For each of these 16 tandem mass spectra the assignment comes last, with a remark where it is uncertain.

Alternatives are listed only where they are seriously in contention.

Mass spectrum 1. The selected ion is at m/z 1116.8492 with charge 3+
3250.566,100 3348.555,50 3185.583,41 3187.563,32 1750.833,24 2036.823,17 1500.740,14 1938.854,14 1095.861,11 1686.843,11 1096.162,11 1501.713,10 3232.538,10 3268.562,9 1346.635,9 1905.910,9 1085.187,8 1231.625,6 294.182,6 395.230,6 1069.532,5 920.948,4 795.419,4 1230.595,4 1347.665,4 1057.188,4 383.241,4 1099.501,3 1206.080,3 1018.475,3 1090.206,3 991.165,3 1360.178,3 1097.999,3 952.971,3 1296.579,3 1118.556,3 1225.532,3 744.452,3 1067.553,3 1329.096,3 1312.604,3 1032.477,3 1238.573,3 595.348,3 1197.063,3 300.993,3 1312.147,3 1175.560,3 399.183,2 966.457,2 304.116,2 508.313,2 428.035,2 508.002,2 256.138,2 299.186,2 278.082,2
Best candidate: TDSLFVLPSRDDAT(ph)PVRDEPM(ox)DAESITFK
Confidence: 0.85
Modifications: phosphorylation on T14 and oxidation on M21 | Calculated monoisotopic mass: 3347.5269 Da
Annotated peaks:
294.182	y2+
395.230	y3+
508.313	y4+
595.348	y5+
795.419	y7+
1750.833	y15+
304.116	b3+
1231.625	b11+
1346.635	b12+
1097.999	b19++
1686.843	y15-CH4SO+
952.971	y17-H3PO4++
399.183	b4-H2O+
1500.740	b14-H3PO4+
3348.555	prec+

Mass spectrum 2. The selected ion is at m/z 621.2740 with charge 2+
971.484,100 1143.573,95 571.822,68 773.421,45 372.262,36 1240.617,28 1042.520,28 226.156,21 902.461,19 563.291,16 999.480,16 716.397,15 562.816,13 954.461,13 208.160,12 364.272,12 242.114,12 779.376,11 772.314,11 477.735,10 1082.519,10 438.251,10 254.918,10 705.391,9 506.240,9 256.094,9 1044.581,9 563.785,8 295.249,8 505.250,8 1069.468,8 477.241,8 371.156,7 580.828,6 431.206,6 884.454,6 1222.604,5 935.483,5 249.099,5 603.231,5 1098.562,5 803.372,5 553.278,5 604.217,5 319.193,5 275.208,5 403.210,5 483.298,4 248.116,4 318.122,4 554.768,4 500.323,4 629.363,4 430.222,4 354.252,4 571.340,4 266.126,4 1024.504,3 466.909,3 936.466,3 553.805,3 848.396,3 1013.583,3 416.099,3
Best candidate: TAS(ph)EGSEQPKK
Confidence: 0.95
Modifications: phosphorylation on S3 | Calculated monoisotopic mass: 1240.5337 Da
Annotated peaks:
275.208	y2+
372.262	y3+
500.323	y4+
629.363	y5+
716.397	y6+
773.421	y7+
902.461	y8+
1069.468	y9+
354.252	y3-H2O+
483.298	y4-NH3+
884.454	y8-H2O+
971.484	y9-H3PO4+
1042.520	y10-H3PO4+
242.114	b3-H3PO4+
371.156	b4-H3PO4+
772.314	b8-H3PO4+

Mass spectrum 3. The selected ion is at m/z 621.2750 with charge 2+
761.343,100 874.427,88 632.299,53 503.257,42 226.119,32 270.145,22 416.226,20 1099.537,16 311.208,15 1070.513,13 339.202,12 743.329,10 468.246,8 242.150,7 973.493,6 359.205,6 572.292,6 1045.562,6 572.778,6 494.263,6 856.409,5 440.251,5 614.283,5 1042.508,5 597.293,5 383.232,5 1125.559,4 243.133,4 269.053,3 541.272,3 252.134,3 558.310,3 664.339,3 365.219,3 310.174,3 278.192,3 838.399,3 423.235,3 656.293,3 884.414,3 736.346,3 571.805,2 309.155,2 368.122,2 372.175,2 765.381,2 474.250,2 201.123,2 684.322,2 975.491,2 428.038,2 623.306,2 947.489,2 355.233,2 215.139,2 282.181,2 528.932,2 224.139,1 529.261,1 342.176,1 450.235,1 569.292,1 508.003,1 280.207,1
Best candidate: TS(ph)VLEESGPSR
Confidence: 0.85
Alternatives: T(ph)SVLEESGPSR 0.10
Positional isomers that this scan does not fully resolve.
Modifications: phosphorylation on S2 | Calculated monoisotopic mass: 1240.5337 Da
Annotated peaks for the first candidate:
359.205	y3+
416.226	y4+
503.257	y5+
252.134	y5++
632.299	y6+
761.343	y7+
874.427	y8+
973.493	y9+
269.053	b2+
368.122	b3+
342.176	y3-NH3+
743.329	y7-H2O+
856.409	y8-H2O+
1042.508	y10-H3PO4+
270.145	b3-H3PO4+
383.232	b4-H3PO4+
572.292	prec-H3PO4++
215.139	internal LE-CO
243.133	internal LE
372.175	internal LEE

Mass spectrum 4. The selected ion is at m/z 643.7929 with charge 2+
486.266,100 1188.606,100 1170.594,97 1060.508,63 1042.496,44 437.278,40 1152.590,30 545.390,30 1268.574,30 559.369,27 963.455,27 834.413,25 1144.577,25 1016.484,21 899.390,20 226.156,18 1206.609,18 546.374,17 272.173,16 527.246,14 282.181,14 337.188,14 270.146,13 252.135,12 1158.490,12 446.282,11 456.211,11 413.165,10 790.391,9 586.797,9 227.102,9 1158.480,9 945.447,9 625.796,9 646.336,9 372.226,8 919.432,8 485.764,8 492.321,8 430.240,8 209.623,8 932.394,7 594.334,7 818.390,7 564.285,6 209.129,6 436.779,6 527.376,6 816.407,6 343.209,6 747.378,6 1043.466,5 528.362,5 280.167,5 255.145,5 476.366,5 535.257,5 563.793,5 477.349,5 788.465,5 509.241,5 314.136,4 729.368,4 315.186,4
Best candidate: KPESTS(ph)FSAPR
Confidence: 0.75
Alternatives: KPEST(ph)SFSAPR 0.10; KPESTSFS(ph)APR 0.05
Positional isomers that this scan does not fully resolve.
Annotated peaks for the first candidate:
272.173	y2+
343.209	y3+
430.240	y4+
932.394	y8+
1158.480	y10+
226.156	b2+
255.145	y2-NH3+
646.336	y6-H3PO4+
747.378	y7-H3PO4+
834.413	y8-H3PO4+
963.455	y9-H3PO4+
1060.508	y10-H3PO4+
209.129	b2-NH3+
337.188	b3-H2O+

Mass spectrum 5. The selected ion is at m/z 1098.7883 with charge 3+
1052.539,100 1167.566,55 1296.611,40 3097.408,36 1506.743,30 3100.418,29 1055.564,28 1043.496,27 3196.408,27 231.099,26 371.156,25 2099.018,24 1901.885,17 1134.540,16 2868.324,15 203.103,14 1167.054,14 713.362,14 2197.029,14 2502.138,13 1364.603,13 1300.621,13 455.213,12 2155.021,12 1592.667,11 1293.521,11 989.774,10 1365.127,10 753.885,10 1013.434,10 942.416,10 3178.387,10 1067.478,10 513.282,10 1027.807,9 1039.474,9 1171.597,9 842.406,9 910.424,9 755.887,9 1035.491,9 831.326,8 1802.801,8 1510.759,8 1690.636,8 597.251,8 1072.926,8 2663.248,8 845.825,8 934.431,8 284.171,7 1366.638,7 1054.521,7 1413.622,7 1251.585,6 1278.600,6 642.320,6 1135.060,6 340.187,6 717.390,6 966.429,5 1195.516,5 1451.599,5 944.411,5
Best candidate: TEAS(ph)PESM(ox)LS(ph)PSHGSNPIEDPLEAETQHK
Confidence: 0.98
Modifications: phosphorylation on S4, oxidation on M8 and phosphorylation on S10 | Calculated monoisotopic mass: 3293.3473 Da
Annotated peaks:
284.171	y2+
513.282	y4+
642.320	y5+
713.362	y6+
842.406	y7+
1052.539	y9+
1167.566	y10+
1296.611	y11+
1506.743	y13+
753.885	y13++
1901.885	y17+
1043.496	y19++
1413.622	y25++
231.099	b2+
1035.491	y9-NH3+
1278.600	y11-H2O+
2155.021	y20-H3PO4+
1134.540	y21-H3PO4++
2502.138	y23-H3PO4+
1251.585	y23-H3PO4++
371.156	b4-H3PO4+
597.251	b6-H3PO4+
831.326	b8-H3PO4+
944.411	b9-H3PO4+
1690.636	b16-H3PO4+
845.825	b16-H3PO4++
1072.926	b20-H3PO4++
203.103	a2+
340.187	internal PIE
455.213	internal PIED

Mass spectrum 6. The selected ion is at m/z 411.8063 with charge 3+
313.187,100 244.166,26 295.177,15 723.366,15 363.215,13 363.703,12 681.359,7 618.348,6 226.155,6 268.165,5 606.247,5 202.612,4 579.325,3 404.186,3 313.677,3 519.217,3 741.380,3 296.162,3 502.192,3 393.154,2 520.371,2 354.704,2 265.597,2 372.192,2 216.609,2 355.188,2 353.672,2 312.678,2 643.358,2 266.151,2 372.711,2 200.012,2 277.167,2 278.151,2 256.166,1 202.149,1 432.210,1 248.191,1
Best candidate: S(ph)RS(ph)HSDNDR
Confidence: 0.90
Modifications: phosphorylation on S1 and phosphorylation on S3 | Calculated monoisotopic mass: 1232.3973 Da
Annotated peaks:
404.186	y3+
519.217	y4+
606.247	y5+
502.192	y4-NH3+
265.597	b4-H3PO4++

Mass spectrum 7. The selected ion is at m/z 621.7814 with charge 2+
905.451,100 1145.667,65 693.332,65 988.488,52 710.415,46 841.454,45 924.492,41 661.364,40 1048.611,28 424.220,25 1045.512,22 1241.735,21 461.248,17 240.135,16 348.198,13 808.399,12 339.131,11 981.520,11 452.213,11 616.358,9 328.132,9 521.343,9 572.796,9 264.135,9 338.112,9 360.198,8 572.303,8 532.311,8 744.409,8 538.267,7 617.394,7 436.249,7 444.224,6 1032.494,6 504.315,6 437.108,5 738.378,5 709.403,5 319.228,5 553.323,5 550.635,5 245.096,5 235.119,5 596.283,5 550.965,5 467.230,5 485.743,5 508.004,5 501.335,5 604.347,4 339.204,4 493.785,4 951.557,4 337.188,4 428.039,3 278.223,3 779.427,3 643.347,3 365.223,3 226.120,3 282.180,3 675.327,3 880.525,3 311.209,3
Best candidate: VGT(ph)PM(ox)SLTGQR
Confidence: 0.99
Modifications: phosphorylation on T3 and oxidation on M5 | Calculated monoisotopic mass: 1241.5475 Da
Annotated peaks:
360.198	y3+
461.248	y4+
661.364	y6+
808.399	y7+
905.451	y8+
338.112	b3+
444.224	y4-NH3+
643.347	y6-H2O+
841.454	y8-CH4SO+
988.488	y9-H3PO4+
1045.512	y10-H3PO4+
240.135	b3-H3PO4+
337.188	b4-H3PO4+
572.796	prec-H3PO4++

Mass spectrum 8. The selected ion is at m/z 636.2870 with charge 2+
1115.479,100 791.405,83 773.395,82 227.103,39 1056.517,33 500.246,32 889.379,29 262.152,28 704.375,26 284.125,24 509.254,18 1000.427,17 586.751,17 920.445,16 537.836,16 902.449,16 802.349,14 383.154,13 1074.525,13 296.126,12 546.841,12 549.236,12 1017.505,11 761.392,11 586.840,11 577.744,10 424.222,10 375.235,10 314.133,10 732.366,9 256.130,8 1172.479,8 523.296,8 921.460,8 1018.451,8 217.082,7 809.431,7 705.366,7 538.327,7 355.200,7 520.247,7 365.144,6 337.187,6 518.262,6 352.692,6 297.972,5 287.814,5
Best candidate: VGPESS(ph)PYLSR
Confidence: 0.99
Modifications: phosphorylation on S6 | Calculated monoisotopic mass: 1270.5595 Da
Annotated peaks:
262.152	y2+
375.235	y3+
802.349	y6+
889.379	y7+
1115.479	y9+
1172.479	y10+
586.751	y10++
704.375	y6-H3PO4+
352.692	y6-H3PO4++
791.405	y7-H3PO4+
920.445	y8-H3PO4+
1000.427	y8-H2O+
1017.505	y9-H3PO4+
509.254	y9-H3PO4++
549.236	y9-H2O++
1074.525	y10-H3PO4+
577.744	y10-H2O++
217.082	internal ES
227.103	internal PE
284.125	internal GPE
296.126	internal PES-H2O
314.133	internal PES

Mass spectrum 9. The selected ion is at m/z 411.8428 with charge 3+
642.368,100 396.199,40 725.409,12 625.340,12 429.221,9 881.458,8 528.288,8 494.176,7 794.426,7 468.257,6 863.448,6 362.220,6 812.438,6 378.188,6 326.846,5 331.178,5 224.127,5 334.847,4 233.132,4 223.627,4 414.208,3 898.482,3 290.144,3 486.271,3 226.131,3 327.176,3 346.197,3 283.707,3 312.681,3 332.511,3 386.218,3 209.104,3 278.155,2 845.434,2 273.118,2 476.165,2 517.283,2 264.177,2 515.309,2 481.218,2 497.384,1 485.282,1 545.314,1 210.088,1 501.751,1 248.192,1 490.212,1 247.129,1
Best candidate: S(ph)RST(ph)PVRDR
Confidence: 0.85
Alternatives: S(ph)RS(ph)TPVRDR 0.10
Positional isomers that this scan does not fully resolve.
Modifications: phosphorylation on S1 and phosphorylation on T4 | Calculated monoisotopic mass: 1232.5064 Da
Annotated peaks for the first candidate:
290.144	y2+
223.627	y3++
545.314	y4+
642.368	y5+
273.118	y2-NH3+
429.221	y3-NH3+
528.288	y4-NH3+
625.340	y5-NH3+
312.681	y5-H2O++
725.409	y6-H3PO4+
812.438	y7-H3PO4+
226.131	b2-H3PO4+
494.176	b4-H3PO4+
481.218	b8-H3PO4++
468.257	internal PVRD

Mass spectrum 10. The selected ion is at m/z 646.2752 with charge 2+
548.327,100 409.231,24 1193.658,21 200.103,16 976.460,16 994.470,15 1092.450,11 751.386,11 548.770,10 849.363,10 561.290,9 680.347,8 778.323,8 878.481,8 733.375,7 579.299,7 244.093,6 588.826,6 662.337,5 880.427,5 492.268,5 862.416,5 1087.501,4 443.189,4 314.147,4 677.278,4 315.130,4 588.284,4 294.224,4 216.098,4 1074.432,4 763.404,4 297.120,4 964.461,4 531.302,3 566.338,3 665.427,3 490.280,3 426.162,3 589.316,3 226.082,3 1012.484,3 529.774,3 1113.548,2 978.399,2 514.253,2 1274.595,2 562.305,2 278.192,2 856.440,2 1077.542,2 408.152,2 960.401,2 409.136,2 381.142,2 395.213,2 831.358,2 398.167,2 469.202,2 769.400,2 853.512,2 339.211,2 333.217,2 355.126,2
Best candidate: AQNEATST(ph)PHR
Confidence: 0.95
Modifications: phosphorylation on T8 | Calculated monoisotopic mass: 1290.5354 Da
Annotated peaks:
409.231	y3+
677.278	y5+
778.323	y6+
849.363	y7+
978.399	y8+
1092.450	y9+
200.103	b2+
314.147	b3+
443.189	b4+
492.268	y4-H3PO4+
579.299	y5-H3PO4+
680.347	y6-H3PO4+
751.386	y7-H3PO4+
831.358	y7-H2O+
880.427	y8-H3PO4+
960.401	y8-H2O+
994.470	y9-H3PO4+
1074.432	y9-H2O+
297.120	b3-NH3+
426.162	b4-NH3+
315.130	internal NEA

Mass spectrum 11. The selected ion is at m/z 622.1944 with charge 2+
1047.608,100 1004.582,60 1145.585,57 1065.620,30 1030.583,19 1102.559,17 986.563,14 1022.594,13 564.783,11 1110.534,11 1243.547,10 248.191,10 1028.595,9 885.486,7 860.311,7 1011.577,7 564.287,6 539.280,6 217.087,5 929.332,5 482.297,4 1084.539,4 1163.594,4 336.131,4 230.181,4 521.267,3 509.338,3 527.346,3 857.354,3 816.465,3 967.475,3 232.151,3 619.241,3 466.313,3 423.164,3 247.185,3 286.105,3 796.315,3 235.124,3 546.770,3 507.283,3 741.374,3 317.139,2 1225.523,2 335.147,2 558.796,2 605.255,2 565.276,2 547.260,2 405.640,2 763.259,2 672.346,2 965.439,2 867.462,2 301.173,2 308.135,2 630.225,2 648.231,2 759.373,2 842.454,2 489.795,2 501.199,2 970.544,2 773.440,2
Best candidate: TDS(ph)PDM(ox)HEDT
Confidence: 0.85
Modifications: phosphorylation on S3 and oxidation on M6 | Calculated monoisotopic mass: 1242.3748 Da
Annotated peaks:
501.199	y4+
648.231	y5+
763.259	y6+
860.311	y7+
630.225	y5-H2O+
796.315	y7-CH4SO+
929.332	y8-H3PO4+
286.105	b3-H3PO4+

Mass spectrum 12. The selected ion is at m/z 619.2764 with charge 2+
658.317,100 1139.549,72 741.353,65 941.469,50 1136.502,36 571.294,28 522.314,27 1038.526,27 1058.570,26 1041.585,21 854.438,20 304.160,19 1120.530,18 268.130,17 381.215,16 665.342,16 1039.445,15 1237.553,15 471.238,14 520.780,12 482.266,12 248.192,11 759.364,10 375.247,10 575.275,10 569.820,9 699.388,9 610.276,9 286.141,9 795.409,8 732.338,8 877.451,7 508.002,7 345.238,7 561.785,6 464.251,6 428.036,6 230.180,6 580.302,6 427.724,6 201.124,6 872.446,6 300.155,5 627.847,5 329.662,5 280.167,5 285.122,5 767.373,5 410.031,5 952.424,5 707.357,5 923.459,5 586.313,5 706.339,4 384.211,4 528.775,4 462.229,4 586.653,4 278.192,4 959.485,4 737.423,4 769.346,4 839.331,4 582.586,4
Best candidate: TPSIT(ph)PQEER
Confidence: 0.99
Modifications: phosphorylation on T5 | Calculated monoisotopic mass: 1236.5387 Da
Annotated peaks:
304.160	y2+
658.317	y5+
329.662	y5++
839.331	y6+
952.424	y7+
1039.445	y8+
1136.502	y9+
286.141	b3+
741.353	y6-H3PO4+
854.438	y7-H3PO4+
427.724	y7-H3PO4++
941.469	y8-H3PO4+
471.238	y8-H3PO4++
1038.526	y9-H3PO4+
268.130	b3-H2O+
381.215	b4-H2O+
482.266	b5-H3PO4+
610.276	prec-H2O++
1237.553	prec+
201.124	internal SI

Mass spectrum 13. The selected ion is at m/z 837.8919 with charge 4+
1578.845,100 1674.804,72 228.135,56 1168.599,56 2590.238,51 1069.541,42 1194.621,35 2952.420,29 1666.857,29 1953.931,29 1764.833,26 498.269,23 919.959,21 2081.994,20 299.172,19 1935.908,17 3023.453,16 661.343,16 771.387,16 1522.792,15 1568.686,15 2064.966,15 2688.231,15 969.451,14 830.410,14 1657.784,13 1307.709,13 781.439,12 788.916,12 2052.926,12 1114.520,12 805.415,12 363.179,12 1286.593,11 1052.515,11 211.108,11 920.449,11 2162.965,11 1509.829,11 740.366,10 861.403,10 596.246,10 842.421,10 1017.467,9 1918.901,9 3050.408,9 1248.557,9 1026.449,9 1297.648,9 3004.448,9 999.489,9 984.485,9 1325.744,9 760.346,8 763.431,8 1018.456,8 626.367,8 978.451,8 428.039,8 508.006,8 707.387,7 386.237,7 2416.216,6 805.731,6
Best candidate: LNAPQHPPVDVEDGDGSSQSSSALVHKPS(ph)ANK
Confidence: 0.90
Modifications: phosphorylation on S29 | Calculated monoisotopic mass: 3347.5419 Da
Annotated peaks:
596.246	y5+
861.403	y7+
1764.833	y17+
1026.449	y20++
2688.231	y26+
3050.408	y29+
1017.467	y29+++
228.135	b2+
299.172	b3+
661.343	b6+
1069.541	b10+
1168.599	b11+
1297.648	b12+
498.269	y5-H3PO4+
626.367	y6-H3PO4+
763.431	y7-H3PO4+
1307.709	y13-H3PO4+
1522.792	y15-H3PO4+
805.415	y16-H3PO4++
1666.857	y17-H3PO4+
1918.901	y19-H2O+
919.959	y19-H3PO4++
1953.931	y20-H3PO4+
2162.965	y21-H2O+
2590.238	y26-H3PO4+
2952.420	y29-H3PO4+
3023.453	y30-H3PO4+
211.108	b2-NH3+
1052.515	b10-NH3+
363.179	internal PQH

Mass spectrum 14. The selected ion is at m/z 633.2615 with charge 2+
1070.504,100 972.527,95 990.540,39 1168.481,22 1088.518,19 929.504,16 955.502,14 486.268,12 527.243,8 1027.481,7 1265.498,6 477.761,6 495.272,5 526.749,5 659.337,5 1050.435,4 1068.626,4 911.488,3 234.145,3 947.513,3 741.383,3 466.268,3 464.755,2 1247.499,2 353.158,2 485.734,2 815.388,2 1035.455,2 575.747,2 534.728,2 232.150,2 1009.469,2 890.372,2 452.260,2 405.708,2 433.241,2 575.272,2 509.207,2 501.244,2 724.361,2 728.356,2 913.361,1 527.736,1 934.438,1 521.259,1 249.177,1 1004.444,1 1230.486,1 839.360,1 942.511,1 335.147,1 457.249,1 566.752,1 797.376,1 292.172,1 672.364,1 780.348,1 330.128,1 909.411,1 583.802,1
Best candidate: TNHS(ph)SPEAQSK
Confidence: 0.50
Alternatives: TNHSS(ph)PEAQSK 0.40
Positional isomers that this scan does not fully resolve.
Annotated peaks for the first candidate:
234.145	y2+
433.241	y4+
659.337	y6+
913.361	y8+
1050.435	y9+
353.158	b3+
728.356	y7-H2O+
815.388	y8-H3PO4+
335.147	b3-H2O+
509.207	b5-H3PO4+

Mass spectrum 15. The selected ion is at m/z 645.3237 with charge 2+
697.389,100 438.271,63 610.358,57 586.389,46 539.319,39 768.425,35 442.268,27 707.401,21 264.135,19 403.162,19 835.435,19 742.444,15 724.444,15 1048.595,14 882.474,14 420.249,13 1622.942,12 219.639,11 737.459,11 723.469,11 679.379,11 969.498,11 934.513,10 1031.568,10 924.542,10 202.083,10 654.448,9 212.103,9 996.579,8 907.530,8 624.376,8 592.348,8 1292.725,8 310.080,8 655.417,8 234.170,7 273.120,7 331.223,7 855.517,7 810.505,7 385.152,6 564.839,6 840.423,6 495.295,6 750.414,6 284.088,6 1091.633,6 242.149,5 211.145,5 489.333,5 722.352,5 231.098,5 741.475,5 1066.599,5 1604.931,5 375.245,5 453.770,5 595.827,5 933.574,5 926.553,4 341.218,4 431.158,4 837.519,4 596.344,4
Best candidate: EEPVIVT(ph)PPTK
Confidence: 0.90
Modifications: phosphorylation on T7 | Calculated monoisotopic mass: 1288.6316 Da
Annotated peaks:
442.268	y4+
722.352	y6+
835.435	y7+
934.513	y8+
1031.568	y9+
624.376	y6-H3PO4+
737.459	y7-H3PO4+
933.574	y9-H3PO4+
231.098	a2+

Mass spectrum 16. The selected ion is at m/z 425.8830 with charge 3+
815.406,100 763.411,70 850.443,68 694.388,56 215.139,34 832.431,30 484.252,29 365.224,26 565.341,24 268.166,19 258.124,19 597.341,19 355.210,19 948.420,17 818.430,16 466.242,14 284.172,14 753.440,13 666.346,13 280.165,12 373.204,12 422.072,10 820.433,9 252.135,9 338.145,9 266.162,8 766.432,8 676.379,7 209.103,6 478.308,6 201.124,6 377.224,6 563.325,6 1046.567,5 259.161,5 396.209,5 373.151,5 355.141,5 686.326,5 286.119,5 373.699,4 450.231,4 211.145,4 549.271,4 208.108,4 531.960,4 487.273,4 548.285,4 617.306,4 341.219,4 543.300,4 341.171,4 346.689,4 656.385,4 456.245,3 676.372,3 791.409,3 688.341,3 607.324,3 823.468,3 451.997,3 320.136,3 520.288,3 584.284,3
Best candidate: LTISS(ph)PLEAHK
Confidence: 0.95
Modifications: phosphorylation on S5 | Calculated monoisotopic mass: 1274.6272 Da
Annotated peaks:
284.172	y2+
355.210	y3+
484.252	y4+
597.341	y5+
694.388	y6+
948.420	y8+
215.139	b2+
266.162	y2-H2O+
466.242	y4-H2O+
676.379	y6-H2O+
763.411	y7-H3PO4+
850.443	y8-H3PO4+
201.124	internal IS
209.103	internal AH
211.145	internal PL
320.136	internal EAH-H2O
338.145	internal EAH
548.285	internal PLEAH

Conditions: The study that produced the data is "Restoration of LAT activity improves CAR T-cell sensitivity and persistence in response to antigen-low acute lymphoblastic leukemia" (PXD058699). organism=Homo sapiens. Peptides were generated by digestion with trypsin. MS used: Q Exactive HF-X. Charge deconvolution was applied to those fragments whose charge was readable.